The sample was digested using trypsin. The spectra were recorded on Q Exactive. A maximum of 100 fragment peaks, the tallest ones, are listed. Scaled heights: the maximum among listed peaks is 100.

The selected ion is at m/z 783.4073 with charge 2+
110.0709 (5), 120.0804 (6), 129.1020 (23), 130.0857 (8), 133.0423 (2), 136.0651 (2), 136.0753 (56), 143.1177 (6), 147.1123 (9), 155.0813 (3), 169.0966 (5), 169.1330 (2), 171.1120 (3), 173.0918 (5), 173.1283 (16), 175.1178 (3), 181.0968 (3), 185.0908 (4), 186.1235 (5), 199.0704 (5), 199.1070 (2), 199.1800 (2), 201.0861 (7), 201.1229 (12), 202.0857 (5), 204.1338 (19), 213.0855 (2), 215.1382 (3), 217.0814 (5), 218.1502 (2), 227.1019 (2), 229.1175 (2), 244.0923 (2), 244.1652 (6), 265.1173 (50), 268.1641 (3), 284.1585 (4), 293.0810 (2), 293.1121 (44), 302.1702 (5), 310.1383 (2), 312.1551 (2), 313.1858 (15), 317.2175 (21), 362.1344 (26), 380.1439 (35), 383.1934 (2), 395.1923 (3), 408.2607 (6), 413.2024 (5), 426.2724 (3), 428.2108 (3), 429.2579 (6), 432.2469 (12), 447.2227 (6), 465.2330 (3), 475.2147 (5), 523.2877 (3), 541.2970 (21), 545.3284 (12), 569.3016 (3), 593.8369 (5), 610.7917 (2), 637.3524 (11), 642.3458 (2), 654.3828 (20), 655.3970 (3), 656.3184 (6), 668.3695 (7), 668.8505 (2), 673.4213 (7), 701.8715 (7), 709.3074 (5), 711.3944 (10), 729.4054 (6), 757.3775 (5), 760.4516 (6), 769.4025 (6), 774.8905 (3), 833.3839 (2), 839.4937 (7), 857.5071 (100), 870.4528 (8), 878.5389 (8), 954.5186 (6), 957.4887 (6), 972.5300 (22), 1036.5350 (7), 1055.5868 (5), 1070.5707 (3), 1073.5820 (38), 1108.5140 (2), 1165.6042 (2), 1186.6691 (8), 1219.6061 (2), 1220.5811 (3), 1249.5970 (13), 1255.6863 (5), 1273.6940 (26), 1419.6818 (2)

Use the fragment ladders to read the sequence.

Precursor (2+) at m/z 783.4073: neutral mass 1564.800 Da.

The y-ion series, read from the C-terminus, with a start of 19.018 (water plus a proton):
y1 147.1123: +128.0945 = K
y2 204.1338: +57.0215 = G
y3 317.2175: +113.0837 = L/I
y4 432.2469: +115.0294 = D
y5 545.3284: +113.0815 = L/I
y6 673.4213: +128.0929 = K
y7 760.4516: +87.0303 = S
y8 857.5071: +97.0555 = P
y9 972.5300: +115.0229 = D
y10 1073.5820: +101.0520 = T
y11 1186.6691: +113.0871 = L/I
y12 1273.6940: +87.0249 = S
What remains between the final y ion and the whole peptide (MH+)? 292.11 = a gap consistent with E + Y

b ladder as read from the N-terminus, with a proton (1.007) as the base:
b2 293.1121: +292.1048 = a gap consistent with E + Y
b3 380.1439: +87.0318 = S
b ion 709.3074: +329.1635 = a gap (residues unknown)
b ion 1249.5970: +540.2896 = a gap (residues unknown)
From the final b ion to the full peptide (MH+, water subtracted): 298.20 = a gap (residues unknown)

Combined: (292.1048 Da)SLTDPSKLDLGK. These steps give only the mass of each gap. Mass does not tell L from I, so L stands for either.

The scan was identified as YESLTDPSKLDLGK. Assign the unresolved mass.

- YE: calculated 292.106, observed 292.1048
Total: 1564.798 Da calculated, 1564.800 Da from the precursor.

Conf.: very high
Assignments:
m/z 147.1123: y1
m/z 204.1338: y2
m/z 317.2175: y3
m/z 432.2469: y4
m/z 545.3284: y5
m/z 673.4213: y6
m/z 760.4516: y7
m/z 857.5071: y8
m/z 429.2579: y8(2+)
m/z 972.5300: y9
m/z 1073.5820: y10
m/z 1186.6691: y11
m/z 593.8369: y11(2+)
m/z 1273.6940: y12
m/z 637.3524: y12(2+)
m/z 701.8715: y13(2+)
m/z 293.1121: b2
m/z 380.1439: b3
m/z 709.3074: b6
m/z 1249.5970: b11
m/z 1419.6818: b13
m/z 129.1020: y1-H2O
m/z 130.0857: y1-NH3
m/z 186.1235: y2-H2O
m/z 839.4937: y8-H2O
m/z 954.5186: y9-H2O
m/z 1255.6863: y12-H2O
m/z 362.1344: b3-H2O
m/z 475.2147: b4-H2O
m/z 265.1173: a2
m/z 774.8905: parent-NH3(2+)
m/z 143.1177: internal LG-CO
m/z 171.1120: internal LG
m/z 173.1283: internal SL-CO
m/z 185.0908: internal PS
m/z 199.0704: internal ES-H2O
m/z 201.1229: internal SL
m/z 213.0855: internal DP
m/z 215.1382: internal LT
m/z 217.0814: internal ES
m/z 229.1175: internal LD
m/z 284.1585: internal SLT-H2O
m/z 302.1702: internal SLT
m/z 313.1858: internal PSK
m/z 426.2724: internal PSKL
m/z 428.2108: internal DPSK
m/z 541.2970: internal PSKLD
m/z 654.3828: internal PSKLDL
m/z 136.0753: imm(Y)